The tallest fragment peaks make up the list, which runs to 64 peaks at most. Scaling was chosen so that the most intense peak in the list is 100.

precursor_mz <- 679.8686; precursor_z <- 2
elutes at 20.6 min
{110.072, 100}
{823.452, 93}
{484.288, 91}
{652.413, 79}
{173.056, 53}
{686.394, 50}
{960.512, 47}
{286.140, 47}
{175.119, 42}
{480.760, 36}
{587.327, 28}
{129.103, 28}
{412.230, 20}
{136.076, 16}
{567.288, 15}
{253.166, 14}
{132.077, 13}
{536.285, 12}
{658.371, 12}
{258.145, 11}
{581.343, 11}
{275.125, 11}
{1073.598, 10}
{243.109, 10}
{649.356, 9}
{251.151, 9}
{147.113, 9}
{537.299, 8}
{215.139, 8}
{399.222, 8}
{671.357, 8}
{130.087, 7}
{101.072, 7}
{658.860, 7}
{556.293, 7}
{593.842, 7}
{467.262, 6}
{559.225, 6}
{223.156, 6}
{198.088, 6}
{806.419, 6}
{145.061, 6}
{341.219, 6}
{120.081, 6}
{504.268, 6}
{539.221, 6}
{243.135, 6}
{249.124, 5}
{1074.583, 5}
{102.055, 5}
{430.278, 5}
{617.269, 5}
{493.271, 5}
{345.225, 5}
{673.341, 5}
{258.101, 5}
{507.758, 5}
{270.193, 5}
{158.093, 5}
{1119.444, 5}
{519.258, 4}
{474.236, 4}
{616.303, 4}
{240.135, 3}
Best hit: [Carbamyl]-EILHHVNQAVR - 99%
Chemical formula: C58H95N21O17 | Share of listed intensity explained: 61% | Protein match: Rho guanine nucleotide exchange factor 1 (ARHGEF1, Q92888) | Residues: 597-607 | Observed mass: 1357.723 Da
Ion assignments:
{110.072, 100} [imm. H]
{823.452, 93} [y_7]
{484.288, 91} [unassigned]
{652.413, 79} [unassigned]
{173.056, 53} [b_1]
{686.394, 50} [y_6]
{960.512, 47} [y_8]
{286.140, 47} [b_2]
{175.119, 42} [y_1]
{480.760, 36} [y_8^2+]
{587.327, 28} [y_5]
{129.103, 28} [unassigned]
{412.230, 20} [y_7^2+]
{136.076, 16} [unassigned]
{567.288, 15} [unassigned]
{253.166, 14} [unassigned]
{132.077, 13} [unassigned]
{536.285, 12} [b_4]
{658.371, 12} [unassigned]
{258.145, 11} [a_2]
{581.343, 11} [unassigned]
{275.125, 11} [int. HH]
{1073.598, 10} [y_9]
{243.109, 10} [int. NQ]
{649.356, 9} [unassigned]
{251.151, 9} [int. LH]
{147.113, 9} [unassigned]
{537.299, 8} [y_9^2+]
{215.139, 8} [unassigned]
{399.222, 8} [b_3]
{671.357, 8} [precursor-NH3^2+]
{130.087, 7} [unassigned]
{101.072, 7} [imm. Q]
{658.860, 7} [unassigned]
{556.293, 7} [unassigned]
{593.842, 7} [y_10^2+]
{467.262, 6} [unassigned]
{559.225, 6} [unassigned]
{223.156, 6} [int. LH-CO]
{198.088, 6} [unassigned]
{806.419, 6} [y_7-NH3]
{145.061, 6} [a_1]
{341.219, 6} [unassigned]
{120.081, 6} [unassigned]
{504.268, 6} [unassigned]
{539.221, 6} [unassigned]
{243.135, 6} [unassigned]
{249.124, 5} [unassigned]
{1074.583, 5} [unassigned]
{102.055, 5} [imm. E]
{430.278, 5} [unassigned]
{617.269, 5} [unassigned]
{493.271, 5} [unassigned]
{345.225, 5} [y_3]
{673.341, 5} [b_5]
{258.101, 5} [unassigned]
{507.758, 5} [b_8^2+]
{270.193, 5} [unassigned]
{158.093, 5} [y_1-NH3]
{1119.444, 5} [unassigned]
{519.258, 4} [unassigned]
{474.236, 4} [unassigned]
{616.303, 4} [unassigned]
{240.135, 3} [unassigned]

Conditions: Origin (species): Homo sapiens. The sample: material: lung tissue; clinical group: lung squamous cell carcinoma tumor; method: label-free LC-MS/MS, Q Exactive, basic reversed-phase fractionation; fraction: bRPLC fraction 09. Proteins were subjected to digestion with trypsin. Method used for fragmentation: HCD.